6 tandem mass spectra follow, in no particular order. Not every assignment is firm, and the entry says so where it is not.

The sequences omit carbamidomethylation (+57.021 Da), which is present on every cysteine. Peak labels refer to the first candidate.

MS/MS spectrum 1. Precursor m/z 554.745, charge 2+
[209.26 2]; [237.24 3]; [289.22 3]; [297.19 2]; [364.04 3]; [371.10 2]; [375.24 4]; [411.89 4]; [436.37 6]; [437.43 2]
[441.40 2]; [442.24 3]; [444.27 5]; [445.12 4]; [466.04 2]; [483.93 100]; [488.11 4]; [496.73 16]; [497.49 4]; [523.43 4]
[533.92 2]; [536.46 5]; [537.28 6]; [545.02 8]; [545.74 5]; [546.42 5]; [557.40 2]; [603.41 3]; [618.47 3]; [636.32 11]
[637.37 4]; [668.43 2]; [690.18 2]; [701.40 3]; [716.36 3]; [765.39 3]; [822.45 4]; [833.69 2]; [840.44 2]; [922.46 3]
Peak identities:
289.22 → y2+
436.37 → y3+
523.43 → y4+
636.32 → y5+
840.44 → y7+
618.47 → y5-H2O+
822.45 → y7-H2O+
375.24 → b4-H3PO4+
437.43 → y3+ 13C
637.37 → y5+ 13C
Ranking: {"T[Phospho]SGFLSFNR": "40%", "TS[Phospho]GFLSFNR": "35%", "TSGFLS[Phospho]FNR": "20%"}
Localization is not certain.

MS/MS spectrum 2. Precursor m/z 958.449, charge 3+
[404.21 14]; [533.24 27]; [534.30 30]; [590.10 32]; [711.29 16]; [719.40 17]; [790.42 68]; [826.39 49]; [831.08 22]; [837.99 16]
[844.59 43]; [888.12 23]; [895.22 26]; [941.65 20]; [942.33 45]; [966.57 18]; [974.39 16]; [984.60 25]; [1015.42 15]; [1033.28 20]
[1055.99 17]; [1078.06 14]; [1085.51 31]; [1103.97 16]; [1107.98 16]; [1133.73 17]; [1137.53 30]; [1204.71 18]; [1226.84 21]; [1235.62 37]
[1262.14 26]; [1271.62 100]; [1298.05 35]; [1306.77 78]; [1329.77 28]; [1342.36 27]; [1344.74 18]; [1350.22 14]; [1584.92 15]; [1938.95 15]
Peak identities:
404.21 → y4+
533.24 → y5+
590.10 → y6+
719.40 → y7+
790.42 → y8+
974.39 → y10+
1329.77 → y13+
831.08 → y16++
966.57 → y19++
942.33 → b9+
1078.06 → b21++
1235.62 → b24++
1306.77 → b26++
941.65 → b18-H2O++
1133.73 → b22-H2O++
1226.84 → b24-H2O++
1262.14 → b25-H2O++
Ranking: {"T[Phospho]SLTSVDSASPSPAYELLLAAEGEAADK": "30%", "TS[Phospho]LTSVDSASPSPAYELLLAAEGEAADK": "25%", "TSLT[Phospho]SVDSASPSPAYELLLAAEGEAADK": "15%", "TSLTSVDSAS[Phospho]PSPAYELLLAAEGEAADK": "5%"}
Localization is not certain.

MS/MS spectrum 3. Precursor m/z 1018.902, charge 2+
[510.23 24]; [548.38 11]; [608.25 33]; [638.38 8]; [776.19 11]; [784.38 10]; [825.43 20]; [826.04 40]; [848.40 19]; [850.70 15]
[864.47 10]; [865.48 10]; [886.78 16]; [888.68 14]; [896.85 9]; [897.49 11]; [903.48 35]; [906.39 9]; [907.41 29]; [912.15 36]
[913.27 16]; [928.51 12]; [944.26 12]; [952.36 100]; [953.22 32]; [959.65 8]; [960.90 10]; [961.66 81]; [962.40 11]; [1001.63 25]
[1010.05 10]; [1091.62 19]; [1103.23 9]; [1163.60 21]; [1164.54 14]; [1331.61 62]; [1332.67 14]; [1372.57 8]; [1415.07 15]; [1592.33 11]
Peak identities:
548.38 → y6+
848.40 → y10+
1163.60 → y13+
1331.61 → y15+
825.43 → y17++
608.25 → b5-H3PO4+
776.19 → b7-H3PO4+
962.40 → b9-H3PO4+
896.85 → b19-H3PO4++
1010.05 → p-H2O++
1164.54 → y13+ 13C
1332.67 → y15+ 13C
Ranking: {"S[Phospho]GYHT[Phospho]PAGEEGGSVGGSSLK": "80%", "SGY[Phospho]HT[Phospho]PAGEEGGSVGGSSLK": "10%"}
Localization is not certain.

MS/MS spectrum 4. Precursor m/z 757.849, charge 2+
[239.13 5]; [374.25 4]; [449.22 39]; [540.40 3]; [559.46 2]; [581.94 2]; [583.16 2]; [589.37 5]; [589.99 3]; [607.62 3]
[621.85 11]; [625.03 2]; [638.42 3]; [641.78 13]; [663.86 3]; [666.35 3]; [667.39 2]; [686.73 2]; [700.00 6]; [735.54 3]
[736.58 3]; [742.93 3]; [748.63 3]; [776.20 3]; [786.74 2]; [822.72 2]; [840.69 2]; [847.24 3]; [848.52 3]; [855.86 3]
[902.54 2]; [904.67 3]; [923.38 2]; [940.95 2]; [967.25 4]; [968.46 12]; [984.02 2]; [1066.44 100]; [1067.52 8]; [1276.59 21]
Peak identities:
239.13 → y2+
449.22 → y4+
848.52 → y7+
967.25 → b8+
1066.44 → b9+
1276.59 → b11+
968.46 → b9-H3PO4+
589.99 → b11-H3PO4++
1067.52 → b9+ 13C
Ranking: {"VGS[Phospho]TEIHYVPLYG": "65%", "VGST[Phospho]EIHYVPLYG": "25%"}
Localization is not certain.

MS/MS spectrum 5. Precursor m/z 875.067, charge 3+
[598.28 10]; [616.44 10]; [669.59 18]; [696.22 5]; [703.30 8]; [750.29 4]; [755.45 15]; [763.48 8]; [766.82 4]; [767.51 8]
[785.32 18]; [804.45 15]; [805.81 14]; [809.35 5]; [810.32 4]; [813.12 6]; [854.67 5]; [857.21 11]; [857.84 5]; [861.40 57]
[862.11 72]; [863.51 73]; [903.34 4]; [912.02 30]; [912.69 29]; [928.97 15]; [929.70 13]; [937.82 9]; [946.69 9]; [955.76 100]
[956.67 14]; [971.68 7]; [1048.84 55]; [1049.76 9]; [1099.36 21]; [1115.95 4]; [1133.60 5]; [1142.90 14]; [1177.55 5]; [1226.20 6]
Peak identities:
971.68 → y9+
669.59 → y13++
813.12 → y16++
861.40 → y17++
912.02 → y18++
955.76 → y19++
1048.84 → y20++
1099.36 → y21++
1142.90 → y22++
1226.20 → y23++
946.69 → y19-H2O++
1133.60 → y22-H2O++
696.22 → b6-H2O+
703.30 → b7-H3PO4+
755.45 → y15++ or y7-H2O+
Ranking: {"TAS[Phospho]STWSTPDGDASAHPTVITIAEK": "35%", "TASS[Phospho]TWSTPDGDASAHPTVITIAEK": "35%", "T[Phospho]ASSTWSTPDGDASAHPTVITIAEK": "15%"}
Localization is not certain.

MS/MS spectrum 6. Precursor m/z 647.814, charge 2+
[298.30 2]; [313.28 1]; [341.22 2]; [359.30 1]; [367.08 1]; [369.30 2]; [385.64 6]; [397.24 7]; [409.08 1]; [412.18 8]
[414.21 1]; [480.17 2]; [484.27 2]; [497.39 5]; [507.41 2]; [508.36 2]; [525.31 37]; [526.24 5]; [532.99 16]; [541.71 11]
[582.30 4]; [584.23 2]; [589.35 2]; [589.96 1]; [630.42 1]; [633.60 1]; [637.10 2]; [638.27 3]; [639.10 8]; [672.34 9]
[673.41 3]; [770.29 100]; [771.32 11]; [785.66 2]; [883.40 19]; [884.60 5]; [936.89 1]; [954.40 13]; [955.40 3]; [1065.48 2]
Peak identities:
526.24 → y4+
770.29 → y6+
385.64 → y6++
883.40 → y7+
954.40 → y8+
541.71 → y9++
412.18 → b4+
525.31 → b5+
672.34 → y6-H3PO4+
532.99 → y9-H2O++
582.30 → y10-H2O++
508.36 → b5-NH3+
497.39 → a5+
639.10 → p-H2O++
673.41 → y6-H3PO4+ 13C
771.32 → y6+ 13C
884.60 → y7+ 13C
955.40 → y8+ 13C
Ranking: {"LVQALPM[Oxidation]S[Phospho]PSR": "95%"}

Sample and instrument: Digestion of the proteins employed trypsin. For these measurements the instrument was LTQ Orbitrap. Fragment tolerance: 0.5 m/z.